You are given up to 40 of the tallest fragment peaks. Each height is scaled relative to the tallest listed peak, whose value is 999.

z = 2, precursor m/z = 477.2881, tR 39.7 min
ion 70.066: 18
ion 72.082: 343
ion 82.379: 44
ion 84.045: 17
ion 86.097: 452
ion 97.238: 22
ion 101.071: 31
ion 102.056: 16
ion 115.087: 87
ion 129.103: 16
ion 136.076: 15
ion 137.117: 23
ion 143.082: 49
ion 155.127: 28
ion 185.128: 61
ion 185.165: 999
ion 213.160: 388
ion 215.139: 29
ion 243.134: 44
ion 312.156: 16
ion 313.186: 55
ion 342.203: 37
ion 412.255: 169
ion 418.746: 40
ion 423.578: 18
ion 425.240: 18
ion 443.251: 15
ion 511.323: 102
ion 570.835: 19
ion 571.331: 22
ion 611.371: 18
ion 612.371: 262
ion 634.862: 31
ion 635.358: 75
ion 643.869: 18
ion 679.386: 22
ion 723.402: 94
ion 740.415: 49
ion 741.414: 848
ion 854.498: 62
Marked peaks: 185.128 (y1 +R(+10.01)); 313.186 (y2 +Q); 412.255 (y3 +V); 511.323 (y4 +V); 612.371 (y5 +T); 741.414 (y6 +E); 854.498 (y7 +I); 213.160 (b2 +VI); 342.203 (b3 +E); 443.251 (b4 +T); 723.402 (y6-H2O); 418.746 (y7-H2O^2); 425.240 (b4-H2O); 185.165 (a2); 215.139 (int IE-CO); 243.134 (int IE); 72.082 (immonium V); 84.045 (immonium E-H2O); 86.097 (immonium L/I); 101.071 (immonium Q); 102.056 (immonium E)
Possible sequences:
1) VIETVVQR(+10.01) - firm, 99%
Mods: a heavy SILAC label on R8 | Chemical formula: C35[13C]6H74N8[15N]4O13 | Calculated mass: 952.5581 Da | Intensity explained: 87% | Bond coverage: 7 of 7 | Organism: Drosophila melanogaster | Stretches of unproven order: none

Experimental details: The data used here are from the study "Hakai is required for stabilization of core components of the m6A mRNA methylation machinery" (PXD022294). Sample from Drosophila melanogaster. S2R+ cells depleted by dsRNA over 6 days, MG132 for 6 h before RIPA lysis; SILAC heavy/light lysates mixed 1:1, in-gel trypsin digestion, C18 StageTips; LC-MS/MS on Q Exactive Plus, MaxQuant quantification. Conditions of this sample: strain: S2R+; material: cells; silac mix: Hakai knockdown (heavy) vs lacZ control knockdown (light), forward. Protease used: trypsin. Fragment spectra were generated by HCD and measured on Q Exactive Plus.